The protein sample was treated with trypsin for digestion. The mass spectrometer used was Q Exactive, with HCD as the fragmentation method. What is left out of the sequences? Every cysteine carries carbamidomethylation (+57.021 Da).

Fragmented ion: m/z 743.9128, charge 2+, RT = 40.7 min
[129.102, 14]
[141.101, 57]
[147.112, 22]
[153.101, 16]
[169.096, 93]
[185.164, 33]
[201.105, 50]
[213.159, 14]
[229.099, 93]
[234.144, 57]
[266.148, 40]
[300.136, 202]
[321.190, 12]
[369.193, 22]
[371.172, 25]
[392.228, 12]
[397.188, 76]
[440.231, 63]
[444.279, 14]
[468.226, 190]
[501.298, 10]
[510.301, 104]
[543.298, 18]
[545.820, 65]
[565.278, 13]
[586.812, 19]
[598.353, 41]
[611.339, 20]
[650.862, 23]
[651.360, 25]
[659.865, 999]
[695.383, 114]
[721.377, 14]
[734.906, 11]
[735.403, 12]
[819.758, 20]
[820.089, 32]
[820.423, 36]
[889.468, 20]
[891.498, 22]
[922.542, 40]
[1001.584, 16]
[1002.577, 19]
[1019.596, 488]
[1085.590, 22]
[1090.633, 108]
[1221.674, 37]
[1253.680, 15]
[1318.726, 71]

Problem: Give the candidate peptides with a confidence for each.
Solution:
1. PAPMAPPRAPGPLSK: almost certain

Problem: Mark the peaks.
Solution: {"659.865": "y13++", "1019.596": "y10", "300.136": "int APM", "468.226": "b5", "695.383": "y14++", "1090.633": "y11", "510.301": "y10++", "169.096": "b2", "229.099": "int PM", "397.188": "b4", "1318.726": "y13", "545.820": "y11++", "440.231": "a5", "234.144": "y2", "141.101": "a2", "201.105": "int PM-CO", "598.353": "y6", "266.148": "b3", "922.542": "y9", "1221.674": "y12", "651.360": "y13-H2O++ iso1", "371.172": "int APMA", "650.862": "y13-H2O++", "369.193": "a4", "147.112": "y1", "889.468": "b9", "611.339": "y12++", "1002.577": "y10-NH3", "1001.584": "y10-H2O", "1253.680": "b13", "444.279": "y4", "129.102": "y1-H2O", "565.278": "b6", "735.403": "p-NH3++", "734.906": "p-H2O++", "501.298": "y5"}

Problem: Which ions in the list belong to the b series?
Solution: b2, b3, b4, b5, b6, b9 and b13.

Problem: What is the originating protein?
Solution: Transcription intermediary factor 1-beta (TRIM28, Q13263), residues 420 to 434.

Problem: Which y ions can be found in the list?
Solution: y1, y2, y4, y5, y6, y9, y10, y11, y12, y13 and y14.

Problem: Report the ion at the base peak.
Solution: The peak at m/z 659.865 is y13++: the last 13 residues (PMAPPRAPGPLSK), charge 2+.